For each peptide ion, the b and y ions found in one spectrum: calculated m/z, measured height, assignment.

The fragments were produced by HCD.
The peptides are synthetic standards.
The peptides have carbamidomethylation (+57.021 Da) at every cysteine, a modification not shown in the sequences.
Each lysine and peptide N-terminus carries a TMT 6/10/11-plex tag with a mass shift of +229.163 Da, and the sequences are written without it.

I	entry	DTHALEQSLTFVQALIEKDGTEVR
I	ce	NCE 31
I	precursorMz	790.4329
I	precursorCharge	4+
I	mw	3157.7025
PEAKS
175.119 [6] (y1),
274.187 [13] (y2),
292.156 [29] (b3++),
327.674 [59] (b4++),
345.197 [5] (b1),
384.216 [29] (b5++),
446.245 [3] (b2),
448.737 [62] (b6++),
512.767 [60] (b7++),
517.296 [5] (y7++),
556.283 [65] (b8++),
561.299 [22] (y5),
581.817 [6] (y8++),
583.304 [14] (b3),
612.825 [14] (b9++),
638.359 [13] (y9++),
654.341 [75] (b4),
663.349 [25] (b10++),
676.326 [3] (y6),
694.901 [19] (y10++),
730.420 [29] (y11++),
736.883 [6] (b11++),
767.425 [17] (b5),
786.417 [57] (b12++),
794.449 [56] (y12++),
843.983 [49] (y13++),
850.446 [6] (b13++),
885.965 [5] (b14++),
896.468 [19] (b6),
917.517 [63] (y14++),
968.041 [100] (y15++),
1024.583 [36] (y16++),
1033.584 [3] (y7),
1068.099 [49] (y17++),
1111.558 [3] (b8),
1132.128 [22] (y18++),
1162.627 [3] (y8),
1196.650 [21] (y19++),
1224.642 [3] (b9),
1253.192 [5] (y20++),
1275.711 [3] (y9)

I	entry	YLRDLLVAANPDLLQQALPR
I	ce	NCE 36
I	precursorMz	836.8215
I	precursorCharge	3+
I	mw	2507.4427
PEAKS
175.119 [9] (y1),
272.172 [30] (y2),
331.713 [3] (b3++),
385.256 [10] (y3),
389.226 [29] (b4++),
393.234 [3] (b1),
445.768 [8] (b5++),
456.293 [15] (y4),
502.311 [27] (b6++),
506.318 [2] (b2),
551.845 [47] (b7++),
575.833 [15] (y10++),
584.352 [22] (y5),
587.363 [75] (b8++),
622.882 [61] (b9++),
632.854 [1] (y11++),
662.419 [1] (b3),
679.903 [91] (b10++),
712.410 [41] (y6),
728.430 [12] (b11++),
777.446 [11] (b4),
785.943 [66] (b12++),
825.494 [39] (y7),
842.485 [23] (b13++),
890.530 [5] (b5),
899.027 [12] (b14++),
938.578 [57] (y8),
963.057 [8] (b15++),
1003.614 [12] (b6),
1027.086 [5] (b16++),
1053.605 [26] (y9),
1058.615 [2] (y19++),
1062.604 [5] (b17++),
1102.682 [12] (b7),
1119.146 [3] (b18++),
1150.658 [100] (y10),
1167.673 [4] (b19++),
1173.719 [15] (b8),
1244.756 [16] (b9),
1264.701 [21] (y11),
1335.738 [13] (y12),
1358.799 [28] (b10),
1406.775 [12] (y13),
1505.844 [3] (y14),
1570.879 [4] (b12),
1618.927 [1] (y15),
1732.012 [2] (y16),
1797.047 [1] (b14)

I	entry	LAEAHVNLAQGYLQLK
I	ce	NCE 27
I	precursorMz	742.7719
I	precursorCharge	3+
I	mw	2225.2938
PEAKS
343.254 [2] (b1),
365.755 [1] (y4++),
376.219 [45] (b5++),
376.276 [47] (y1),
414.291 [1] (b2),
425.753 [30] (b6++),
482.774 [100] (b7++),
489.360 [43] (y2),
539.316 [100] (b8++),
539.827 [53] (y7++),
543.334 [12] (b3),
574.835 [93] (b9++),
575.345 [50] (y8++),
614.371 [14] (b4),
617.418 [60] (y3),
638.864 [81] (b10++),
667.375 [69] (b11++),
688.909 [2] (y10++),
730.502 [53] (y4),
738.443 [3] (y11++),
748.907 [62] (b12++),
751.430 [17] (b5),
805.449 [33] (b13++),
842.491 [4] (y13++),
850.498 [11] (b6),
869.478 [23] (b14++),
893.566 [19] (y5),
926.020 [10] (b15++),
950.587 [54] (y6),
964.541 [4] (b7),
1077.625 [5] (b8),
1078.646 [30] (y7),
1148.662 [5] (b9),
1149.683 [22] (y8),
1262.767 [4] (y9),
1276.721 [2] (b10),
1376.810 [5] (y10)

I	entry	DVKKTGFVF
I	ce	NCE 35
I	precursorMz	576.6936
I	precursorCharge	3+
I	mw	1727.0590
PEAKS
166.086 [42] (y1),
265.155 [23] (y2),
345.197 [92] (b1),
401.265 [12] (b3++),
444.266 [15] (b2),
579.894 [12] (b4++),
630.418 [8] (b5++),
642.908 [27] (y7++),
658.929 [27] (b6++),
692.442 [100] (y8++),
732.463 [73] (b7++),
781.997 [23] (b8++),
927.550 [12] (y6)

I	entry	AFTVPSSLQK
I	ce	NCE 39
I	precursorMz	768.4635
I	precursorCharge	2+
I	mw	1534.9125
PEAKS
301.207 [63] (b1),
376.276 [43] (y1),
444.771 [4] (y6++),
448.276 [46] (b2),
504.334 [26] (y2),
549.323 [100] (b3),
617.418 [10] (y3),
648.392 [56] (b4),
704.450 [10] (y4),
745.445 [1] (b5),
791.482 [7] (y5),
832.477 [3] (b6),
888.535 [87] (y6),
919.509 [4] (b7),
987.604 [10] (y7),
1032.593 [3] (b8),
1088.651 [8] (y8),
1160.651 [2] (b9),
1235.720 [7] (y9)

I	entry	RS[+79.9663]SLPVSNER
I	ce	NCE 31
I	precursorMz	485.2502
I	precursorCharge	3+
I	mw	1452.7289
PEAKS
175.119 [19] (y1),
193.639 [9] (b1++),
277.138 [29] (b2++),
304.162 [1] (y2),
320.654 [24] (b3++),
351.182 [17] (y6++),
377.197 [19] (b4++),
418.204 [3] (y3),
425.723 [3] (b5++),
475.257 [4] (b6++),
505.237 [25] (y4),
575.795 [2] (b8++),
604.305 [15] (y5),
640.302 [3] (b3),
701.358 [100] (y6),
753.386 [3] (b4),
814.442 [5] (y7),
901.474 [9] (y8)